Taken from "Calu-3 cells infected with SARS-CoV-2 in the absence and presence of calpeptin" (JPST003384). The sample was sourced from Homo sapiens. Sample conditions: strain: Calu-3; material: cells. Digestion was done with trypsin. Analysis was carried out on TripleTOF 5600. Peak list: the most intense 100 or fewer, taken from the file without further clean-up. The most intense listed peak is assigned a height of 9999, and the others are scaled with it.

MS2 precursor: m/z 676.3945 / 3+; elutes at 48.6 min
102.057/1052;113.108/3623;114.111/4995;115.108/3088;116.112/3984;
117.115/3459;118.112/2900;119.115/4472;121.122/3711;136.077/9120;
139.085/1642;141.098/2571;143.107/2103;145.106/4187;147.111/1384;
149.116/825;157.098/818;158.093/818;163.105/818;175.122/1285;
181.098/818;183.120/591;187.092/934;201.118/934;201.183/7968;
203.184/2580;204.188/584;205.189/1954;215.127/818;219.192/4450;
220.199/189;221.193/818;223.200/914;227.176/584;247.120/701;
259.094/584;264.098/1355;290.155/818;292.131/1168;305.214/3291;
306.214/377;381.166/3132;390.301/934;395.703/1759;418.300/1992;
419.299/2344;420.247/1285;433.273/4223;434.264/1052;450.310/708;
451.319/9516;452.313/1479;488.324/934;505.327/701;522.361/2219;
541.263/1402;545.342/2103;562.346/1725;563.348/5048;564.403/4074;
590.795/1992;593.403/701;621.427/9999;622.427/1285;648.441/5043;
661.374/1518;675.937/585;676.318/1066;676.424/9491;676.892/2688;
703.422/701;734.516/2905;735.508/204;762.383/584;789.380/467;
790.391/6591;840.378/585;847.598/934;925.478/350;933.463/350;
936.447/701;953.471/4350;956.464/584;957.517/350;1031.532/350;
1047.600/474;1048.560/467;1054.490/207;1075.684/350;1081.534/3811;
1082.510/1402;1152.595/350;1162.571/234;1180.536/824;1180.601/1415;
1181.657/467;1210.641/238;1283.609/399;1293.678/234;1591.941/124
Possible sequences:
- [+304.2054]-QNNEYQVLLGIK[+304.2054] [0.99]
Formula: C77[13C]14H151N23[15N]2O26
Theoretical neutral mass: 2026.1672 Da
Matched intensity: 48%
Bonds covered: 10 of 11
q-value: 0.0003
Taxon: Homo sapiens
Precursor neutral mass: 2026.162 Da
Stretches of unproven order: none
Matched peaks: [(102.057, "Imm-E"), (113.108, "reporter"), (114.111, "reporter"), (115.108, "reporter"), (116.112, "reporter"), (117.115, "reporter"), (118.112, "reporter"), (119.115, "reporter"), (121.122, "reporter"), (136.077, "Imm-Y"), (305.214, "tag ion"), (306.214, "tag ion isotope"), (433.273, "b1"), (451.319, "y1"), (564.403, "y2"), (621.427, "y3"), (622.427, "y3 isotope"), (661.374, "b3"), (734.516, "y4"), (790.391, "b4"), (847.598, "y5"), (925.478, "a5"), (936.447, "b5-NH3"), (953.471, "b5"), (1081.534, "b6"), (1152.595, "a7"), (1162.571, "b7-H2O"), (1180.601, "b7"), (1293.678, "b8")]